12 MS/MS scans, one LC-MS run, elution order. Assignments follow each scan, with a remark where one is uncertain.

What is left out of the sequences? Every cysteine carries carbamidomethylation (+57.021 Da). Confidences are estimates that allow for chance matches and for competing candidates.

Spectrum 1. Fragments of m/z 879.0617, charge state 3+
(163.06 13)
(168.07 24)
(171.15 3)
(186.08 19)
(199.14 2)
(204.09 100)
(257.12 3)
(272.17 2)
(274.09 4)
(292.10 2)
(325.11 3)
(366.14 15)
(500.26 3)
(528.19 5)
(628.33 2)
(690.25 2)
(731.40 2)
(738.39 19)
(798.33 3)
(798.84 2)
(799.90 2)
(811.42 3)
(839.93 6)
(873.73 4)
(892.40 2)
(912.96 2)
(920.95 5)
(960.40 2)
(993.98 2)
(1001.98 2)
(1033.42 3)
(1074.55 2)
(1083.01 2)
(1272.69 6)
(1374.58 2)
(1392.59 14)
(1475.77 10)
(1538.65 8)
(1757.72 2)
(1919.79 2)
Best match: none found
Neutral mass: 2634.163 Da

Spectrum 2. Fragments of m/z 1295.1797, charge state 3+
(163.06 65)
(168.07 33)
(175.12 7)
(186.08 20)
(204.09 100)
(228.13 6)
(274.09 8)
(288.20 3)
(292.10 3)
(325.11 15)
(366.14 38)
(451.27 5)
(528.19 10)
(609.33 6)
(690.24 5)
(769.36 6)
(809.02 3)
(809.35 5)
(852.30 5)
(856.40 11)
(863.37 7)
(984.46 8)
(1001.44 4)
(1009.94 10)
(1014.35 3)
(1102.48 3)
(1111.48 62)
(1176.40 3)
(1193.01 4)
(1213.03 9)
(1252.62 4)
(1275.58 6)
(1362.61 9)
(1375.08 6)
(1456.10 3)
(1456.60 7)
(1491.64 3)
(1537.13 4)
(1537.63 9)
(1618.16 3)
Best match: VQEGNESYQQSCGTYLR plus an N-glycan near 1865 Da; its composition is open
Confidence in the match: 90%
Neutral mass: 3882.517 Da
Fragment matches:
* 204.09 = oxonium HexNAc
* 1111.48 = Y1 2+
* 366.14 = oxonium HexHexNAc
* 168.07 = oxonium HexNAc-2H2O
* 186.08 = oxonium HexNAc-H2O
* 856.40 = y_7
* 1009.94 = Y0 2+
* 528.19 = oxonium Hex2HexNAc
* 1362.61 = y_11
* 1213.03 = Y2 2+
* 984.46 = y_8
* 175.12 = y_1
* 1456.60 = Y5 2+ iso1
* 1275.58 = y_10
* 228.13 = b_2
* 1375.08 = Y4 2+
* 609.33 = y_5
* 769.36 = y_6
* 809.35 = Y2 3+ iso1
* 451.27 = y_3
* 1491.64 = y_12
* 1456.10 = Y5 2+
* 288.20 = y_2
* 809.02 = Y2 3+

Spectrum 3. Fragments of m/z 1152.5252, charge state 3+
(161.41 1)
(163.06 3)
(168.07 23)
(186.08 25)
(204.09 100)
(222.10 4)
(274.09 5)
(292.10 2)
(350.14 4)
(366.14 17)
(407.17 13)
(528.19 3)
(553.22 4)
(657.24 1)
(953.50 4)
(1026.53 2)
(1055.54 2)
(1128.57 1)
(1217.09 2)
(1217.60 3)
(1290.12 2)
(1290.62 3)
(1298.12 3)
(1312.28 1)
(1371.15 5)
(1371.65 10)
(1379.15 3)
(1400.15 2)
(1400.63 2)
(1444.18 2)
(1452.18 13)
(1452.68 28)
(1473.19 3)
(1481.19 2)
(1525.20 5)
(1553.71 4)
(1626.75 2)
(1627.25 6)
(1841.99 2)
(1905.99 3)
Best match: unknown
Neutral mass: 3454.554 Da

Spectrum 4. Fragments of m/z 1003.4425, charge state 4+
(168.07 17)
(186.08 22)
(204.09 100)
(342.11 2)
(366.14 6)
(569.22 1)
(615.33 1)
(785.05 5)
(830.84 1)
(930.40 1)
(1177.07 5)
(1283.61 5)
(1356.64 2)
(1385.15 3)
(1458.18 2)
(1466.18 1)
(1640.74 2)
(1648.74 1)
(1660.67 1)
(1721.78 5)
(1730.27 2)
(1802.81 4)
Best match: no reliable match
Neutral mass: 4009.741 Da

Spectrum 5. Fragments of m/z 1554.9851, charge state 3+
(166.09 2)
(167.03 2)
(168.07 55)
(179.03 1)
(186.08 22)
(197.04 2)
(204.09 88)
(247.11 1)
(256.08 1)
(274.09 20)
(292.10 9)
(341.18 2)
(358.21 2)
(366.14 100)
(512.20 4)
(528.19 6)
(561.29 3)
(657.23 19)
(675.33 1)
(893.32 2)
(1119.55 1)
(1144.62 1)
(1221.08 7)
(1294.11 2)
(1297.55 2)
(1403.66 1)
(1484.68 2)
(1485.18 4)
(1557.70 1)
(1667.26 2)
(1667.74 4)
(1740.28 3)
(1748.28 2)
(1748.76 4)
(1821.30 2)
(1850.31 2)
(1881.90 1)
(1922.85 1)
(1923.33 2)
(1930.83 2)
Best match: no reliable match
Neutral mass: 4661.933 Da

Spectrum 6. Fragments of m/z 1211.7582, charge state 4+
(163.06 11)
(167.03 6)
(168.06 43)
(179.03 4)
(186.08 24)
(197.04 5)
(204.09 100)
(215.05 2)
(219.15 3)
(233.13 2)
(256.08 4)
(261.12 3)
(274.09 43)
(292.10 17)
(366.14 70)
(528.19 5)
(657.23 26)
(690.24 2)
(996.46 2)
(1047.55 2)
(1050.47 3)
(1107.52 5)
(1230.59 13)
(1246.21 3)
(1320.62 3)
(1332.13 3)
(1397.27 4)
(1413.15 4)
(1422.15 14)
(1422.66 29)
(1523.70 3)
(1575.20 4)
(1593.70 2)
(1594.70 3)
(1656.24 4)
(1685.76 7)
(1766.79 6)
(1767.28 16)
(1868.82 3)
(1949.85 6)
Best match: no peptide assigned
Neutral mass: 4843.004 Da

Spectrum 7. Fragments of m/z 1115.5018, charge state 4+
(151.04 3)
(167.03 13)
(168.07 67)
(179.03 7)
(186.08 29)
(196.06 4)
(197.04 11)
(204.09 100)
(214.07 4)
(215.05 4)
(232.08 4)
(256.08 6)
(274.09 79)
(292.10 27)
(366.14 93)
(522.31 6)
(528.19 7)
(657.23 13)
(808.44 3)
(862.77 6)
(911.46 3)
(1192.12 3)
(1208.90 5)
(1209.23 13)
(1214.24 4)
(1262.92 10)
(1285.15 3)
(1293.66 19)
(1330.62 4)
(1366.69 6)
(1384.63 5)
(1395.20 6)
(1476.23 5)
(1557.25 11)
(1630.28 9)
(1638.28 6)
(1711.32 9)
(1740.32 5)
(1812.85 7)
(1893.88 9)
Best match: no confident match
Neutral mass: 4457.978 Da

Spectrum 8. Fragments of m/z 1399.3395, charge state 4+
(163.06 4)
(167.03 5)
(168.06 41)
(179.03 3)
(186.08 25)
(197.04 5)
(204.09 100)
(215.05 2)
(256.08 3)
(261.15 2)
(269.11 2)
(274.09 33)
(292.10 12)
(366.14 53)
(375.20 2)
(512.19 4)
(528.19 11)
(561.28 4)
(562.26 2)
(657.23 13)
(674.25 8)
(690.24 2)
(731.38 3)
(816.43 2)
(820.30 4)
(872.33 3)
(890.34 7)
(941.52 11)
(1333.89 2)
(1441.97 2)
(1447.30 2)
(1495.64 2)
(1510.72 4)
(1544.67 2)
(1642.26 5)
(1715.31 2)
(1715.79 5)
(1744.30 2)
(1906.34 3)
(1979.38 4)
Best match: unknown
Neutral mass: 5593.329 Da

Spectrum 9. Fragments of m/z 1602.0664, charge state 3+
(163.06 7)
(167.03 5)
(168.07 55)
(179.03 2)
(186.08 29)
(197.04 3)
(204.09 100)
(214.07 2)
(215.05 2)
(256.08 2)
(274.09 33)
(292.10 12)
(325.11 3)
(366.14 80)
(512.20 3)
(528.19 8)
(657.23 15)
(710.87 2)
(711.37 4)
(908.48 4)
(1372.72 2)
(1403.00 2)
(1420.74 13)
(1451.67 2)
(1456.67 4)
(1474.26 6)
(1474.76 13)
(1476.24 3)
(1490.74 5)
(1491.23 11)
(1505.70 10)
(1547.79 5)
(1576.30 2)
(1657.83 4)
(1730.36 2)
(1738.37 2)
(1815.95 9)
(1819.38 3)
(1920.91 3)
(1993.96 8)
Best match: none found
Neutral mass: 4803.177 Da

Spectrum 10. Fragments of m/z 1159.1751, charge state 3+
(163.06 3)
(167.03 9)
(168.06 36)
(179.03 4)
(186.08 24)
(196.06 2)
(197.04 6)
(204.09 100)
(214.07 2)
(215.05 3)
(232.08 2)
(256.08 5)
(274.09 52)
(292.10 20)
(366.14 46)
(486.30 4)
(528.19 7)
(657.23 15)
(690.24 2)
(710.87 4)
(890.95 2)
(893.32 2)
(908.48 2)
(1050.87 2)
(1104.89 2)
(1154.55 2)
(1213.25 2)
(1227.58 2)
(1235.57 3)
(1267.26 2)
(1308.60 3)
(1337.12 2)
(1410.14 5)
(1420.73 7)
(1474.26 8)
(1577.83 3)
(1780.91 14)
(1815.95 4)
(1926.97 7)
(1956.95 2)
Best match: no confident match
Neutral mass: 3474.503 Da

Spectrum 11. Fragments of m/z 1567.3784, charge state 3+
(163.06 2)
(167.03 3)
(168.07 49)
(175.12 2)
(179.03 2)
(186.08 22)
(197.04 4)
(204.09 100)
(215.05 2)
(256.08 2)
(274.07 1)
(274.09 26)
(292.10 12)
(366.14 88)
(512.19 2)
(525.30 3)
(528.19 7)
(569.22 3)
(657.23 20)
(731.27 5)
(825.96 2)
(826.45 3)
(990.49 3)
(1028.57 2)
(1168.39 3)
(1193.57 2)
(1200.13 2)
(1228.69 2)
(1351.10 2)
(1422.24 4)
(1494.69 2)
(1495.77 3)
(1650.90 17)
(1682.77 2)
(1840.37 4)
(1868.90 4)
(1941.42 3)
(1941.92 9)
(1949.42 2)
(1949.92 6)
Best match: none found
Neutral mass: 4699.113 Da

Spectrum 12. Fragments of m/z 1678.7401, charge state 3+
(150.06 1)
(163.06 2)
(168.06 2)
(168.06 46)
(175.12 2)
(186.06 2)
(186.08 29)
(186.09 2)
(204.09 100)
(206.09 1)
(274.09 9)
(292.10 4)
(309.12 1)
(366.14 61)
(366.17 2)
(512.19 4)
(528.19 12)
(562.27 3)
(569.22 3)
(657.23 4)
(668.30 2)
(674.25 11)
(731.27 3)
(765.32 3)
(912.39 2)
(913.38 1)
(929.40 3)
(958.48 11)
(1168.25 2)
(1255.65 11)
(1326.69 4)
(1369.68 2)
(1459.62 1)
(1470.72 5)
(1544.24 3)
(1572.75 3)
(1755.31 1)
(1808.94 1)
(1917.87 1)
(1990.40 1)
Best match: not identified
Neutral mass: 5033.198 Da

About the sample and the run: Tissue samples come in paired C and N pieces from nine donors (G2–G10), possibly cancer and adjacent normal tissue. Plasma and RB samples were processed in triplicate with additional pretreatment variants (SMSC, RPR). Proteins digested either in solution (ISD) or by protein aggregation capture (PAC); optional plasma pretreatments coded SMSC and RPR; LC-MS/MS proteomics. Enzymatic digestion was performed using trypsin. Spectra were acquired by HCD fragmentation.